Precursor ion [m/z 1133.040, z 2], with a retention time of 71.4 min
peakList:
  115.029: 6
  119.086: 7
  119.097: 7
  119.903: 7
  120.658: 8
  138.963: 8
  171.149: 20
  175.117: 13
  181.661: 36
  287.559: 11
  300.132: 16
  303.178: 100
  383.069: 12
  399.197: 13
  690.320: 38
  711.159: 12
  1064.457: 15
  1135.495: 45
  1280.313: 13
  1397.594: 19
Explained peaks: 303.178: y2, 1135.495: y11, 690.320: y6, 171.149: a2, 1397.594: y13, 300.132: internal-NGQ, 1064.457: y10, 399.197: internal-NGQV, 175.117: y1
Candidate peptides:
- VVSANGQVLFDASTADNTGDQR (confidence 90%)
Theoretical neutral mass: 2264.0669 Da
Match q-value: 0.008
Stretches of unproven order: V1-L9, F10-D11, S13-D16, N17-D20

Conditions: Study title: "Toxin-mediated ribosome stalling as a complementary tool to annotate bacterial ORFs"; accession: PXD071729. The origin of the sample is Mycobacterium tuberculosis H37Rv. The proteins were cleaved with trypsin. Spectra from Orbitrap Eclipse.